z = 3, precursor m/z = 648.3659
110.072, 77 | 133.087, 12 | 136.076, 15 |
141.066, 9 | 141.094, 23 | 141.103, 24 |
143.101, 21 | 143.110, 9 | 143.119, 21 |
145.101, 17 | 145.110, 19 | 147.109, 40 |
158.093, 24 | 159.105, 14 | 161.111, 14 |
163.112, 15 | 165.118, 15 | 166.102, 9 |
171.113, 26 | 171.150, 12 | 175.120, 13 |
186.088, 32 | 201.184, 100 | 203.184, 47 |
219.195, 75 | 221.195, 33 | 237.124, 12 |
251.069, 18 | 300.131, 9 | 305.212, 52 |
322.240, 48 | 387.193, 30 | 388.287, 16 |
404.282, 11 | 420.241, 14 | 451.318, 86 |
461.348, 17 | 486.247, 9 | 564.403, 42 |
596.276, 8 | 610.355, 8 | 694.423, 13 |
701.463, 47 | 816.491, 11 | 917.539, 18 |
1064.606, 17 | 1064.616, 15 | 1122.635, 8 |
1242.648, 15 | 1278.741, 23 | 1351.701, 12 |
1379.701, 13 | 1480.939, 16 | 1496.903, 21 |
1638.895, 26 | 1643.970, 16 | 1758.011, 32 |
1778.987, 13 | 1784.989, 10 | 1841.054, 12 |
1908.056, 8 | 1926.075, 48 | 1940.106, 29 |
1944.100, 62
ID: NANFK[+304.2054]FTDHLK[+304.2054]
Reliability: high
Chemical formula: C75[13C]14H139N23[15N]2O23
Calculated monoisotopic mass: 1942.0886 Da
Mass error: -6.5 ppm
Share of listed intensity explained: 34%
Cleavages seen: 10 of 10
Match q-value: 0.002
Protein's organism: Homo sapiens
Precursor neutral mass: 1942.076 Da
Order not shown by the fragments: none
Ions assigned:
110.072, 77 = Imm-H | 133.087, 12 = unknown | 136.076, 15 = unknown |
141.066, 9 = unknown | 141.094, 23 = unknown | 141.103, 24 = unknown |
143.101, 21 = unknown | 143.110, 9 = unknown | 143.119, 21 = unknown |
145.101, 17 = unknown | 145.110, 19 = unknown | 147.109, 40 = unknown |
158.093, 24 = a2 | 159.105, 14 = unknown | 161.111, 14 = unknown |
163.112, 15 = unknown | 165.118, 15 = unknown | 166.102, 9 = unknown |
171.113, 26 = unknown | 171.150, 12 = unknown | 175.120, 13 = unknown |
186.088, 32 = b2 | 201.184, 100 = unknown | 203.184, 47 = unknown |
219.195, 75 = unknown | 221.195, 33 = unknown | 237.124, 12 = unknown |
251.069, 18 = unknown | 300.131, 9 = b3 | 305.212, 52 = cleaved tag |
322.240, 48 = unknown | 387.193, 30 = unknown | 388.287, 16 = unknown |
404.282, 11 = unknown | 420.241, 14 = unknown | 451.318, 86 = y1 |
461.348, 17 = unknown | 486.247, 9 = unknown | 564.403, 42 = y2 |
596.276, 8 = unknown | 610.355, 8 = y10^3+ | 694.423, 13 = internal NFK[+304.2054] |
701.463, 47 = y3 | 816.491, 11 = y4 | 917.539, 18 = y5 |
1064.606, 17 = y6 | 1064.616, 15 = unknown | 1122.635, 8 = unknown |
1242.648, 15 = b8 | 1278.741, 23 = unknown | 1351.701, 12 = a9 |
1379.701, 13 = b9 | 1480.939, 16 = unknown | 1496.903, 21 = y7 |
1638.895, 26 = unknown | 1643.970, 16 = y8 | 1758.011, 32 = y9 |
1778.987, 13 = unknown | 1784.989, 10 = unknown | 1841.054, 12 = unknown |
1908.056, 8 = unknown | 1926.075, 48 = unknown | 1940.106, 29 = unknown |
1944.100, 62 = unknown

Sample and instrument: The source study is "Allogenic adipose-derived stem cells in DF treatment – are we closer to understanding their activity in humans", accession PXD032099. Biological source: Homo sapiens. Sample conditions: material: wound scraping; clinical group: neuropathic diabetic foot ulcer. For digestion, trypsin was used. Measurements were performed with Q Exactive as the instrument. The peak lists were processed by MaxQuant, which moves fragments of known charge to their 1+ m/z.